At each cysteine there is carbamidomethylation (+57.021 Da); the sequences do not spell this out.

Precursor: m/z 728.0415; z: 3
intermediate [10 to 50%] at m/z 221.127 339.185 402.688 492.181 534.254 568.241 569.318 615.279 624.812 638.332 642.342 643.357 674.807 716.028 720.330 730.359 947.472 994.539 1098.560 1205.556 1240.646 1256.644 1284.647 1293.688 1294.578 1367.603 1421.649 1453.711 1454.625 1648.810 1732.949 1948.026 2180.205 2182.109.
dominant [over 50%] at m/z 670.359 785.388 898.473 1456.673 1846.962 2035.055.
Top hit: FSTGGPNRPAIWIDTGIHSR (90%)
Formula: C97H148N30O28
Theoretical neutral mass: 2181.1079 Da
Matched intensity: 46%
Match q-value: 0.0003
Protein: Carboxypeptidase A5 (Cpa5, Q8R4H4)
Residues: 179-198
Neutral mass: 2181.103 Da
Order not shown by the fragments: P6-I11, G16-R20
Peaks accounted for:
* 785.388 = y7+
* 898.473 = y8+
* 1846.962 = y17+
* 670.359 = y6+
* 2035.055 = y19+
* 2182.109 = precursor+
* 1948.026 = y18+
* 1256.644 = a12+
* 1098.560 = b11+
* 1732.949 = y15+
* 1284.647 = b12+
* 569.318 = y5+

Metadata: The analysed material came from Mus musculus. Sample details: material: sperm from caudal epididymis; time: 8 weeks old; multiplexed genotypes: Tmem232 knockout and wild type. The sample was digested using trypsin. Instrument = timsTOF Pro. Note that fragments of known charge are reported as if singly charged.